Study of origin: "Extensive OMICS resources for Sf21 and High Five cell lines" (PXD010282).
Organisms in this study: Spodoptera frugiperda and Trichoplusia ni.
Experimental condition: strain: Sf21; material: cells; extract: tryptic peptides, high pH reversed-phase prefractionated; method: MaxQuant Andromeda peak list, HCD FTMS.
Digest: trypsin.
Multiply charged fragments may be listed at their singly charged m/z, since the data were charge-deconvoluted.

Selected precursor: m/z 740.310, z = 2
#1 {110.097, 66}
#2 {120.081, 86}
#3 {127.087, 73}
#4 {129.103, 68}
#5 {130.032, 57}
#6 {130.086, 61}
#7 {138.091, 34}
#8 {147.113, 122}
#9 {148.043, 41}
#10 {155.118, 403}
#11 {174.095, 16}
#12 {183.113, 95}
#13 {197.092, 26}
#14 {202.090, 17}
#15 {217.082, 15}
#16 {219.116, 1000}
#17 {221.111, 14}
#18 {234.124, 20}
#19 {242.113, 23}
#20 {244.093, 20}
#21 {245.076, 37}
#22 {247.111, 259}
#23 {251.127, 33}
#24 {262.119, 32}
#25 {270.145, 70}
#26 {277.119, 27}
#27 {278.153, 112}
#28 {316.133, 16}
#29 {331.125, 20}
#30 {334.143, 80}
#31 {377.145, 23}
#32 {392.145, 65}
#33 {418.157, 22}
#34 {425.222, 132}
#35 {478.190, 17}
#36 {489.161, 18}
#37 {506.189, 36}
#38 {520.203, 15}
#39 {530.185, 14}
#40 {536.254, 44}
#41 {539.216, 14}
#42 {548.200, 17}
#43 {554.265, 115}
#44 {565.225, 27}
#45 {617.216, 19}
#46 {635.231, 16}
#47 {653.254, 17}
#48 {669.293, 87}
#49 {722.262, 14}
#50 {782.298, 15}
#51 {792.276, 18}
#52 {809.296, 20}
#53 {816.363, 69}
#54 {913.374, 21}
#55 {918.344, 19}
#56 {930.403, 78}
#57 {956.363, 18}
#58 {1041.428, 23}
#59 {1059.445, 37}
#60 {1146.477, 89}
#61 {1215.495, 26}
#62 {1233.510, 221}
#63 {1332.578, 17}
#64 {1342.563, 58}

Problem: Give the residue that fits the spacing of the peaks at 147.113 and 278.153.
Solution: The peaks are 131.040 apart, matching methionine (M) with residue mass 131.040.

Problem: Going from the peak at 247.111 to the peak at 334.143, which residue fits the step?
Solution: Gap 87.032: serine (S), residue mass 87.032.

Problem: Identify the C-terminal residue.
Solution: The residue is lysine (K).

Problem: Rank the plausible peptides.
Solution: M(+15.99)VSSENFDEFMK
Assignment confidence: almost certain

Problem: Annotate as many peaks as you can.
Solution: 120.081 [imm F], 129.103 [y1-H2O], 130.086 [y1-NH3], 147.113 [y1], 183.113 [b2-CH4SO], 217.082 [internal SE], 219.116 [a2], 234.124 [internal NF-CO], 244.093 [internal EN], 245.076 [internal DE], 247.111 [b2], 262.119 [internal NF], 270.145 [b3-CH4SO], 277.119 [internal EF], 278.153 [y2], 316.133 [b3-H2O], 331.125 [internal SEN], 334.143 [b3], 377.145 [internal NFD], 392.145 [internal FDE], 418.157 [internal SSEN], 425.222 [y3], 478.190 [internal SENF], 506.189 [internal ENFD], 536.254 [y4-H2O], 539.216 [internal FDEF], 554.265 [y4], 565.225 [y9-NH3++], 669.293 [y5], 816.363 [y6], 913.374 [y7-NH3], 930.403 [y7], 1041.428 [y8-H2O], 1059.445 [y8], 1146.477 [y9], 1215.495 [y10-H2O], 1233.510 [y10], 1332.578 [y11]

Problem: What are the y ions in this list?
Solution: y1, y2, y3, y4, y5, y6, y7, y8, y9, y10 and y11.

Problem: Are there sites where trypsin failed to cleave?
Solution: None present.

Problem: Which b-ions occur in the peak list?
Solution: b2 and b3.

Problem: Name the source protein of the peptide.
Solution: Fatty acid-binding protein, muscle (LOC118274906, A0A9R0DTL1, Spodoptera frugiperda), residues 10 to 21.